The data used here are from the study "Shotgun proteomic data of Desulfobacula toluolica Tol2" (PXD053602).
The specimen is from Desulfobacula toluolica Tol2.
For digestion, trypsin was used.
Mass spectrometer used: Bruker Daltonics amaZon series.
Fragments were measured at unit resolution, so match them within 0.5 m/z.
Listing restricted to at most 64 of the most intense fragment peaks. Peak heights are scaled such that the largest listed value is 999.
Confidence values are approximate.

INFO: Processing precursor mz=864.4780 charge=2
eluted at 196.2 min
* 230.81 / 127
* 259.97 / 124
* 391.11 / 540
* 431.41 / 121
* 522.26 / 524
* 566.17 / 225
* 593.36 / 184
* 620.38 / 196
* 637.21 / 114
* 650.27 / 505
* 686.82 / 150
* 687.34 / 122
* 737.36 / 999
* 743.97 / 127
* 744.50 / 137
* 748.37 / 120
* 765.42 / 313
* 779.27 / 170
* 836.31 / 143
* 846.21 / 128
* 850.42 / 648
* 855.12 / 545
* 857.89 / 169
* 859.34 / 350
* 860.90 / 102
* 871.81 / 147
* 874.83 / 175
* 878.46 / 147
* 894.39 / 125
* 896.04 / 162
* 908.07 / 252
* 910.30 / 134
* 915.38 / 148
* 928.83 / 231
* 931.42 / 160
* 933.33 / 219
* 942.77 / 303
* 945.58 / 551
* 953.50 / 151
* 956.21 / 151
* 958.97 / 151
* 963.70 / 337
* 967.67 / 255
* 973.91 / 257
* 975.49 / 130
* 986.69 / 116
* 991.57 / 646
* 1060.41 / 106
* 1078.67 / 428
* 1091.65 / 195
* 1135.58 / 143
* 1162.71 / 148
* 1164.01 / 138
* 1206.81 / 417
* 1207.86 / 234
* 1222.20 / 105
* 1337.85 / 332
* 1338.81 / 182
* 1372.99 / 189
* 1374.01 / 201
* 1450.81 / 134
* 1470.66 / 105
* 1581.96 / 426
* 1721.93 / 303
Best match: GIANPIAQILSGAMMLK
Certainty: near certain
Elemental formula: C76H134N20O21S2 | Calculated mass: 1726.9474 Da | Backbone bonds with an ion: 14 of 16 | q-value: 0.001 | From protein: 3-isopropylmalate dehydrogenase (leuB, K0ND06) | Residues: 291-307 | Neutral mass: 1726.941 Da | Order not shown by the fragments: I2-A3, P5-I6
Explained peaks: 737.36: y7, 850.42: y8, 991.57: b10, 855.12: precursor-H2O++, 391.11: y3, 522.26: y4, 650.27: y6, 1078.67: b11, 1581.96: b16, 1206.81: b13, 963.70: y9, 1337.85: b14, 765.42: b8, 1207.86: b13 13C, 566.17: b6, 1374.01: y13 13C, 620.38: b7-NH3, 1091.65: y10, 1372.99: y13, 593.36: y5, 1338.81: b14 13C, 686.82: y13++, 1162.71: y11, 878.46: b9, 1135.58: b12, 836.31: y16++, 1450.81: b15-H2O, 743.97: y14++, 259.97: y2, 748.37: b8-NH3, 637.21: b7